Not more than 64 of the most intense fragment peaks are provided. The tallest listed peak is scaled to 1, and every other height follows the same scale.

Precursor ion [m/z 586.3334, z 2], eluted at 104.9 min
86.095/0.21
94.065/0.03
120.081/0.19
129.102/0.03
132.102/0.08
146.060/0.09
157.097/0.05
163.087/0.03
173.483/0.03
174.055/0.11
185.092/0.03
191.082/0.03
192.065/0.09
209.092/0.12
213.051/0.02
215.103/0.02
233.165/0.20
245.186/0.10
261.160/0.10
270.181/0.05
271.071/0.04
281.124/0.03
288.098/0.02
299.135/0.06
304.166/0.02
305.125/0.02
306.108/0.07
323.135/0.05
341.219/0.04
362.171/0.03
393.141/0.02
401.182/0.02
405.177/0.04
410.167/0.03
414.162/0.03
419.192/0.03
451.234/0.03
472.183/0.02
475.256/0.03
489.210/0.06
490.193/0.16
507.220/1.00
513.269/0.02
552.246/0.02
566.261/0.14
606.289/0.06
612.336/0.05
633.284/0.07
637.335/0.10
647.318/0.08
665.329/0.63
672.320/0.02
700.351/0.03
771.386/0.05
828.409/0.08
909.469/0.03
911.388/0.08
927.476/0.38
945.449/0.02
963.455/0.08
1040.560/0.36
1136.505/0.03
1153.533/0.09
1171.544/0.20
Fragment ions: 132.102: y1 +L | 245.186: y2 +L | 157.097: b2 +GV | 270.181: b3 +L | 341.219: b4 +A | 513.269: b6 +GD | 612.336: b7 +V | 828.409: b9 +TD | 927.476: b10 +V | 1040.560: b11 +L | 909.469: b10-H2O | 129.102: a2 | 86.095: imm. L/I
Sequence: GVLAGDVTDVLL (0.99)
Theoretical neutral mass: 1170.6496 Da; Mass error: +2.3 ppm; Backbone bonds with an ion: 8 of 11; From protein: Stress-70 protein, mitochondrial (HSPA9, P38646); Location: 426-437; Species: Homo sapiens; Order not fixed by the main ion series: G1-V2, G5-D6, T8-D9

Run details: Sample source (organism): Homo sapiens. Experimental condition: run type: fraction series; strain: SK-N-MC expressing HLA-A*02:01; material: cells; health: Ewing sarcoma; treatment: untreated; extract: HLA class I peptides (bb7.2 immunoprecipitation); fraction: 5. Keep in mind that nobody digested this sample with a protease before measuring it. Data were collected on Orbitrap Fusion.